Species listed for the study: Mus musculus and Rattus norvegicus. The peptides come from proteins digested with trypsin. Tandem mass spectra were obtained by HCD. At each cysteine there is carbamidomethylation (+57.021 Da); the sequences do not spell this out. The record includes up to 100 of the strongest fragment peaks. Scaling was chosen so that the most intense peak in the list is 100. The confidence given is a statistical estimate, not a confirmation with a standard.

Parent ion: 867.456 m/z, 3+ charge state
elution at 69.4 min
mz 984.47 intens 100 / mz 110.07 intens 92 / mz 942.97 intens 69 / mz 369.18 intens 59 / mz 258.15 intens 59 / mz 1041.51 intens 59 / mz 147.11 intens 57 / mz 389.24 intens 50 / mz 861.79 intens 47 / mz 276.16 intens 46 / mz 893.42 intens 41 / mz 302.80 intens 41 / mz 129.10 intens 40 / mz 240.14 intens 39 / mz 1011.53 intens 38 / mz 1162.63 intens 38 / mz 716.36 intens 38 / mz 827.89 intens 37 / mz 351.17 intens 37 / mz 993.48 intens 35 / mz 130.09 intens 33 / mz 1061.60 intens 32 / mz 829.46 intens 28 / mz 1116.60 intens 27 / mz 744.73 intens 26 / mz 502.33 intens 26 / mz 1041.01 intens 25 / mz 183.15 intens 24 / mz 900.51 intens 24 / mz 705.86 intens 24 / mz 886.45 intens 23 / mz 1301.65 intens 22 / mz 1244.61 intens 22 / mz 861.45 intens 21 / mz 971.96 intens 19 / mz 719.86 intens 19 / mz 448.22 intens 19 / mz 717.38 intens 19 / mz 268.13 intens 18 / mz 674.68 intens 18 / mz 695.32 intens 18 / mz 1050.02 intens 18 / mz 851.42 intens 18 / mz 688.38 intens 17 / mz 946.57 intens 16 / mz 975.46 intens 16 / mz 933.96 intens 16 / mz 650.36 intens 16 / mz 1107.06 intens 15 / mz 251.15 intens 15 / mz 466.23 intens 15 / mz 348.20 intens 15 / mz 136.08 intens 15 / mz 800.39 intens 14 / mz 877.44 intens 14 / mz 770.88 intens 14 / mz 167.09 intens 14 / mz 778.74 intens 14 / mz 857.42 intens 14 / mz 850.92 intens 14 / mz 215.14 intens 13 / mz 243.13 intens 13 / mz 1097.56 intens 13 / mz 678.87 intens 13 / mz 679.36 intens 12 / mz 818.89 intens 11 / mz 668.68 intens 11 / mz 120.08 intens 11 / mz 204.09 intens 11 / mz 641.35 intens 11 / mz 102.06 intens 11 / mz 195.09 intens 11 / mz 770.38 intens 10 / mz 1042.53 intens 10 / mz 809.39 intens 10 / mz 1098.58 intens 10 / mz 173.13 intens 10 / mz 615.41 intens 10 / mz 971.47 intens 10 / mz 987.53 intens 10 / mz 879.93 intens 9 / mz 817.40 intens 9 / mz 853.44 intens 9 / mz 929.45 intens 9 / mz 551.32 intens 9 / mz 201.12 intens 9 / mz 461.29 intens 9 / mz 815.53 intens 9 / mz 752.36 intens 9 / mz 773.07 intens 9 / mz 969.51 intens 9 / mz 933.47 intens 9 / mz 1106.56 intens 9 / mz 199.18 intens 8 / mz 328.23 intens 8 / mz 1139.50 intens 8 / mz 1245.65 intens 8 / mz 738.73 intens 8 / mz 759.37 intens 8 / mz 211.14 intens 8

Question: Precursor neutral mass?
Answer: In daltons, 2599.346, from (m/z − 1.00728) × 3.

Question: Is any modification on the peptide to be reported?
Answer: Yes. Reportable: cyclisation to pyroglutamate on the N-terminus.

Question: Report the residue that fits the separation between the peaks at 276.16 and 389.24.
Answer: The difference is 113.08, which corresponds to leucine or isoleucine (L/I), residue mass 113.08.

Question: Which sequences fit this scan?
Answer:
- [-17.0265]-QGVTPLHLASQEGHTDMVTLLLEK (confidence 0.99)

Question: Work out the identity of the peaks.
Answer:
mz,ion
984.47,b19-H2O++
110.07,H immonium
369.18,b4
258.15,y2-H2O
1041.51,b20-NH3++
147.11,y1
389.24,y3
861.79,p-NH3+++
276.16,y2
893.42,b17++
129.10,y1-H2O
240.14,a3
1011.53,y18++
1162.63,y10
827.89,b16++
351.17,b4-H2O
993.48,b19++
130.09,y1-NH3
1061.60,y9
829.46,b8
1116.60,y20++
502.33,y4
1041.01,b20-H2O++
183.15,PL-CO internal
900.51,b9
886.45,y16++
1301.65,b13
861.45,p-H2O+++
719.86,b14++
448.22,b5-H2O
268.13,b3
1050.02,b20++
851.42,y15++ isotope
946.57,y8
650.36,y11++
1107.06,b21++ isotope
251.15,LH internal
466.23,b5
348.20,PLH internal
877.44,y16-H2O++
770.88,b15++ isotope
167.09,GH-CO internal
850.92,y15++
215.14,TL internal
243.13,LE internal
678.87,y12++
818.89,b16-H2O++
641.35,y11-H2O++
102.06,E immonium
195.09,GH internal
770.38,b15++
173.13,VT-CO internal
615.41,y5
987.53,b10
201.12,VT internal
461.29,PLHL internal
815.53,y7
969.51,b10-H2O
1106.56,b21++
328.23,TLL internal
211.14,PL internal

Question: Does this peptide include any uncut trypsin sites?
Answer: None.

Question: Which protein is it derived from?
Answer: Ankyrin 2 (Ank2, F1M5N3, Rattus norvegicus), residues 657 to 680.

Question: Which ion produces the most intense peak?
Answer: For m/z 984.47, the assignment is b19-H2O++: the first 19 residues (QGVTPLHLASQEGHTDMVT), charge 2+ after loss of water.

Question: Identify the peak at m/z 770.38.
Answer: The identity of the m/z 770.38 peak is b15++: the first 15 residues (QGVTPLHLASQEGHT), charge 2+.